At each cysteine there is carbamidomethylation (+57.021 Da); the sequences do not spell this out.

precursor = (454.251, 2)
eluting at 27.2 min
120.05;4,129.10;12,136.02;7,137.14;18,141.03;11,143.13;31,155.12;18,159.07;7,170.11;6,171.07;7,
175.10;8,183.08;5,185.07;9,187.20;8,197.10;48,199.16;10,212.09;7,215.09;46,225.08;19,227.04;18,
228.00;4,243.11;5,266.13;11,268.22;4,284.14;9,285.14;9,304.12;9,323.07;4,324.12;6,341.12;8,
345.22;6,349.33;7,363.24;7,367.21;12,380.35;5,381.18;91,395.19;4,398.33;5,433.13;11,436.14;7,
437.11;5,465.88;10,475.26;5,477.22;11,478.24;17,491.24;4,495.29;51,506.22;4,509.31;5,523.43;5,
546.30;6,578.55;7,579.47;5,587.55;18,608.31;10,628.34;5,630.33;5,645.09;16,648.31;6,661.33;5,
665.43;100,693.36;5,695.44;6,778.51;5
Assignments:
- 155.12: y1 +K[+8.0142]
- 284.14: y2 +E
- 381.18: y3 +P
- 495.29: y4 +N
- 608.31: y5 +L
- 665.43: y6 +G
- 778.51: y7 +L
- 243.11: b2 +EL
- 137.14: y1-H2O
- 266.13: y2-H2O
- 363.24: y3-H2O
- 477.22: y4-H2O
- 478.24: y4-NH3
- 648.31: y6-NH3
- 225.08: b2-H2O
- 395.19: b4-H2O
- 509.31: b5-H2O
- 215.09: a2
Putative IDs:
#1 ELGLNPEK[+8.0142] | 99%
Modifications: a heavy SILAC label on K8
Elemental formula: C33[13C]6H66N8[15N]2O14
Calculated mass: 906.4902 Da
Bond coverage: 7 of 7
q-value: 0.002
Taxon: Homo sapiens
Precursor neutral mass: 906.487 Da
Order not fixed by the main ion series: none

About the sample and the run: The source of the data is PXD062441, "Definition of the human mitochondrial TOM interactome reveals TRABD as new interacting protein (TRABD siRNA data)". The sample under study is from Homo sapiens. Sample conditions: strain: HEK293 Flp-In T-REx; material: whole cell lysate; medium: SILAC DMEM high glucose with 10% dialyzed FBS; time: 72 h after siRNA transfection; silac mix: TRABD siRNA versus non-targeting siRNA. Proteins were subjected to digestion with trypsin. MS instrument: Orbitrap Ascend | fragmentation: HCD. Low-resolution MS/MS; allow 0.5 m/z on fragment masses.